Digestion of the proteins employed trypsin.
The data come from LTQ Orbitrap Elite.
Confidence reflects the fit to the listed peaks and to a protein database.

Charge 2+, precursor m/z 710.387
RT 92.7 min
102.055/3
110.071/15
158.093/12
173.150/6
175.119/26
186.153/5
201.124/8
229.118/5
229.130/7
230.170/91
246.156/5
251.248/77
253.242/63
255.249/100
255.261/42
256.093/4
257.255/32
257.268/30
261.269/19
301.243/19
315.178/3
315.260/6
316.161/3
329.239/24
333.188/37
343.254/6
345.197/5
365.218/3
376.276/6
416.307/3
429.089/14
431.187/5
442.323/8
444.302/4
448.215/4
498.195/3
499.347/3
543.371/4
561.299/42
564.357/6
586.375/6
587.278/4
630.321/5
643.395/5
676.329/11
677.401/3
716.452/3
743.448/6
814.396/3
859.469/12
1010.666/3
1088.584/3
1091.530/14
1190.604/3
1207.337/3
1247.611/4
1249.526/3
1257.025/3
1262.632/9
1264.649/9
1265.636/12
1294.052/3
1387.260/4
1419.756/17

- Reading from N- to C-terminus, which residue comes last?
  Arginine, i.e. R.

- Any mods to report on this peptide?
  Yes. Modification list: a TMT 6/10/11-plex tag on the N-terminus and deamidation on N7.

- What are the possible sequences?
  1. [TMT6plex]-VIGSGTN[Deamidated]LDSAR, 99%

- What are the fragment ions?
  158.093 -> y1-NH3, 175.119 -> y1, 229.130 -> y2-NH3, 230.170 -> intact tag, 246.156 -> y2, 301.243 -> a1, 315.178 -> y3-H2O, 316.161 -> y3-NH3, 329.239 -> b1, 333.188 -> y3, 431.187 -> y4-NH3, 442.323 -> b2, 448.215 -> y4, 499.347 -> b3, 561.299 -> y5, 586.375 -> b4, 643.395 -> b5, 676.329 -> y6, 859.469 -> b7, 1091.530 -> y11, 1419.756 -> p

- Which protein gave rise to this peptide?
  L-lactate dehydrogenase (A0A3Q2DYP3), residues 159 to 170 (not unique: other genes encoding it, 2).

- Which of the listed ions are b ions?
  b1, b2, b3, b4, b5 and b7.